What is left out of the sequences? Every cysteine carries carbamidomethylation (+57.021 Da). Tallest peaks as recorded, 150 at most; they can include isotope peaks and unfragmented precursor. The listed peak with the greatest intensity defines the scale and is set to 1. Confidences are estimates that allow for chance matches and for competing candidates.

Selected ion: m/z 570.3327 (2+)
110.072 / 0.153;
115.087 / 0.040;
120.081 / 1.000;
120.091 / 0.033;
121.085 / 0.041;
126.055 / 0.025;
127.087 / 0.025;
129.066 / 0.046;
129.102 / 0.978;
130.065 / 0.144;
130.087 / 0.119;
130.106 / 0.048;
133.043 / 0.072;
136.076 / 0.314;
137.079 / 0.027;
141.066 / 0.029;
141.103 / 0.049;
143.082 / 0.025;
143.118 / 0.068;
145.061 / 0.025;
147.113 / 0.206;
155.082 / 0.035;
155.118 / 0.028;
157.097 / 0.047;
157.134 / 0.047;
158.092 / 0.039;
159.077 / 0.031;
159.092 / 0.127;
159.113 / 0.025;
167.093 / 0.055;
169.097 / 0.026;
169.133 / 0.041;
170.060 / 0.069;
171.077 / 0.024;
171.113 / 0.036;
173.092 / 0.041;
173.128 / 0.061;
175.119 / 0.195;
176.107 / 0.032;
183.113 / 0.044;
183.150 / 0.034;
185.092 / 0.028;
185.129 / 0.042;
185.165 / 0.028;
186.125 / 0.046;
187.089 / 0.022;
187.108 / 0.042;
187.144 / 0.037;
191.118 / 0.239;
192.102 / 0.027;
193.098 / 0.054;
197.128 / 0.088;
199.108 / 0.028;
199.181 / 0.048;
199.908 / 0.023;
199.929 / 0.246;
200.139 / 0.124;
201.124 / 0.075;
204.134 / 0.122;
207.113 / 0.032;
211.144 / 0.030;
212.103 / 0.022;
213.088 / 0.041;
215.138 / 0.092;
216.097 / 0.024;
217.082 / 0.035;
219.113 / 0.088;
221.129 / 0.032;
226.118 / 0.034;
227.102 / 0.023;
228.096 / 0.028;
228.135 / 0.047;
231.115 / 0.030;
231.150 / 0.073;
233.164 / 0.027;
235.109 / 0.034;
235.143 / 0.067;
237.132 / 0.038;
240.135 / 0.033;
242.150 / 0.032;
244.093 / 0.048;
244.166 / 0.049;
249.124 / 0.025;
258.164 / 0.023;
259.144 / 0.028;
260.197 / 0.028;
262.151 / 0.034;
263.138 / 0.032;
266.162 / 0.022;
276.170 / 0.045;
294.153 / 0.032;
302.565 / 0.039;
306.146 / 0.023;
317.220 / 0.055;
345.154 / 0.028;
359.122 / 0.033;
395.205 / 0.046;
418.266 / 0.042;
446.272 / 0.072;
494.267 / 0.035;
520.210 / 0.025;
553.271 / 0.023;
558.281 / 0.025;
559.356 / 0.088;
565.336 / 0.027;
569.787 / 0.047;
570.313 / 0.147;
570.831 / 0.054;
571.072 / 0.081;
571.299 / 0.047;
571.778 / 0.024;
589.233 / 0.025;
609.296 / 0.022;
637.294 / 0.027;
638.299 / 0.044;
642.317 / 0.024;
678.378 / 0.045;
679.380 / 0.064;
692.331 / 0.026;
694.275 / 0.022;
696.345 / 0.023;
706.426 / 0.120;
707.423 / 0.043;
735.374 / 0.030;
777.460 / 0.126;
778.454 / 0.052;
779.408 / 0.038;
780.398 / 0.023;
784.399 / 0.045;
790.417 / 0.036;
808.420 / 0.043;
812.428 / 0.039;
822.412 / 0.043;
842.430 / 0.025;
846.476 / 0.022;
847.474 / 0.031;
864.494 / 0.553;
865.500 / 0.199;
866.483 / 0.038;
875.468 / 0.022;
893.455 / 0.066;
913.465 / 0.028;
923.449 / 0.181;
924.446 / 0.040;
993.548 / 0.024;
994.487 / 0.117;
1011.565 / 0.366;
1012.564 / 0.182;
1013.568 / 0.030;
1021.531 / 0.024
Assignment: KFSAFLTVAR, probability 0.99
Modified residues: none
Error: +0.8 ppm
Matched intensity: 30%
Backbone bonds with an ion: 7 of 9
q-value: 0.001
Source protein: Cytosol aminopeptidase (GEV33_010613, A0A8J6HCZ0)
Position in protein: 246-255
Annotated peaks: y1 at 175.12 | y4 at 446.27 | y5 at 559.36 | y6 at 706.43 | y7 at 777.46 | y8 at 864.49 | y9 at 1011.57 | b2 at 276.17 | y1-NH3 at 158.09 | y8-H2O at 846.48 | y8-NH3 at 847.47 | y9-H2O at 993.55 | b2-H2O at 258.16 | b2-NH3 at 259.14 | FSA internal at 306.15 | immonium F at 120.08 | immonium F M+1 at 121.09 | y6 M+1 at 707.42 | y8 M+1 at 865.50 | y9 M+1 at 1012.56 | y9 M+2 at 1013.57

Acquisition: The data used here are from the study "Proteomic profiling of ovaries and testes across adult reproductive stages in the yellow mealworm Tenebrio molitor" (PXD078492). Species sampled: Tenebrio molitor. The sample: material: ovary; time: 1 days post-eclosion. Proteins were proteolysed with trypsin. Note that the data were acquired on Q Exactive HF with HCD fragmentation.